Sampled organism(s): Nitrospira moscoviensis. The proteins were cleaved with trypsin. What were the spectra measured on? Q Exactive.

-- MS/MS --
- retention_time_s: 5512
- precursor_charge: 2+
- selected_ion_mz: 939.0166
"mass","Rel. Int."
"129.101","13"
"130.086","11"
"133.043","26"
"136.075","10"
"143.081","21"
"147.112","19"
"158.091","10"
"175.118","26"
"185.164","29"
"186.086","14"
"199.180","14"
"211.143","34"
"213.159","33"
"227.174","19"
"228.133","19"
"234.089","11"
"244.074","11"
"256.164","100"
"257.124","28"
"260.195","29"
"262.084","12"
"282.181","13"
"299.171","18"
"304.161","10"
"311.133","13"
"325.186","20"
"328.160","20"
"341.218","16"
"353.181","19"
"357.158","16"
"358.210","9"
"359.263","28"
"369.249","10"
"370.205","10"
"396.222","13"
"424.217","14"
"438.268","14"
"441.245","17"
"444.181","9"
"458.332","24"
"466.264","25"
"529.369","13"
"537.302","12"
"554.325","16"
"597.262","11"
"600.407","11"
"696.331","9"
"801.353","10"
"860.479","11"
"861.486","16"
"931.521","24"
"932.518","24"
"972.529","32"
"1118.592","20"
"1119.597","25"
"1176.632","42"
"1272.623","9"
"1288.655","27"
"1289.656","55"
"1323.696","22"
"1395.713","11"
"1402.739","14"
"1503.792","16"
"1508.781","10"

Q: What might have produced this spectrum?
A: AALLNAFGFGSNNAAVVLK
Assignment confidence: secure, 99%
Not ruled out: none

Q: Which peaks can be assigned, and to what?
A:
y1-H2O	129.101
y1-NH3	130.086
b2	143.081
y1	147.112
b3	256.164
internal NAA	257.124
y2	260.195
internal LNA	299.171
internal LLN	341.218
y3	359.263
b4	369.249
y4	458.332
b5-NH3	466.264
y5	529.369
b6-NH3	537.302
b6	554.325
y6	600.407
y11	1119.597
y12	1176.632
y13	1323.696
y15	1508.781

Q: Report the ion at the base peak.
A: That's b3 at m/z 256.164, in other words the first 3 residues (AAL), charge 1+.

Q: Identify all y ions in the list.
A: y1, y2, y3, y4, y5, y6, y11, y12, y13 and y15.

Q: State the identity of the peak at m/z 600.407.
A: mz=600.407; ion=y6; description=the last 6 residues (AAVVLK), charge 1+